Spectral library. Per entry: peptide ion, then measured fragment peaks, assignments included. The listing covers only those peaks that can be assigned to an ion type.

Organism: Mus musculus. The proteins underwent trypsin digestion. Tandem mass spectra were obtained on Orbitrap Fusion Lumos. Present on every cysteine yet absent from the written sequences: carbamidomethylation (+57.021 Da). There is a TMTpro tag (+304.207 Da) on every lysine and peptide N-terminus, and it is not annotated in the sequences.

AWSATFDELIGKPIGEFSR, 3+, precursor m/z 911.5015
120.080	44	immonium F
159.091	17	immonium W
175.119	33	y1+
262.150	10	y2+
305.214	69	cleaved tag
348.256	22	a1+
364.149	13	int(TFD)
376.251	53	b1+
409.219	18	y3+
490.330	10	int(GK)
562.329	21	b2+
595.282	22	y5+
649.361	17	b3+
720.398	25	b4+
803.435	10	b5-H2O+
805.419	100	y7+
821.443	18	b5+
964.540	15	b12++
1083.541	39	b7+
1212.584	28	b8+
1279.684	9	b18++
1294.741	63	y9+
1325.672	22	b9+
1407.822	13	y10+
1649.950	34	y12+
1764.976	23	y13+
Probability correct: 0.99

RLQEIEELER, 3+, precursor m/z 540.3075
158.092	14	y1-NH3+
175.119	100	y1+
305.214	46	cleaved tag
416.253	13	b4++
417.245	17	y3+
546.288	21	y4+
557.372	14	b2-NH3+
675.329	29	y5+
788.412	29	y6+
917.455	17	y7+
1045.518	15	y8+
1073.625	29	b6+
1158.596	27	y9+
1174.672	19	a7+
1202.667	59	b7+
1618.909	97	p+
Probability correct: 0.99